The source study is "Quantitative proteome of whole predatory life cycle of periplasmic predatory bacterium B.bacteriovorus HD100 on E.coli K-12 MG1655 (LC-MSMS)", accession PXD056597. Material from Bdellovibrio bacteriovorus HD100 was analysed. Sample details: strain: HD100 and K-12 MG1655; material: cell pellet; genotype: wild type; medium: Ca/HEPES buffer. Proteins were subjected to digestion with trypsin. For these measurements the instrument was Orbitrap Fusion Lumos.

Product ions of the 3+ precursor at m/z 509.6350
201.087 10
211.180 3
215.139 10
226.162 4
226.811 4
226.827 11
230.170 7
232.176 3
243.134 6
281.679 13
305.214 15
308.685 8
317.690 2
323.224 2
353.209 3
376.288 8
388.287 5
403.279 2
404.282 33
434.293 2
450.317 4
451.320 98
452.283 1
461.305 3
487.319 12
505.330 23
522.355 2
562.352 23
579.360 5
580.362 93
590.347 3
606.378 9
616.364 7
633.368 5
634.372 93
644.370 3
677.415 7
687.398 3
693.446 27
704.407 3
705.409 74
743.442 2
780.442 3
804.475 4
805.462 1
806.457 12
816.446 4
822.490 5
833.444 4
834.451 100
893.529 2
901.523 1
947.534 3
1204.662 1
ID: [+304.2071]-VTEAELEK[+304.2071] (confidence 99%)
Chemical formula: C55[13C]14H117N11[15N]4O22 | Error: -1.1 ppm | Share of listed intensity explained: 89% | Bonds covered: 7 of 7 | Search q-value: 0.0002 | Order not fixed by the main ion series: none
Labelled peaks:
b5 834.451
y1 451.320
b3 634.372
y2 580.362
b4 705.409
b1 404.282
y3 693.446
y2-H2O 562.352
b2 505.330
cleaved tag 305.214
y2-H2O^2+ 281.679
b2-H2O 487.319
a5 806.457
internal EL-CO 215.139
internal EA 201.087
a3 606.378
a1 376.288
a4 677.415
b3-H2O 616.364
internal EL 243.134
y4 822.490
y4-H2O 804.475
b5-H2O 816.446
y1^2+ 226.162
b4-H2O 687.398
b6 947.534
y5 893.529
y1-NH3 434.293
y4-NH3 805.462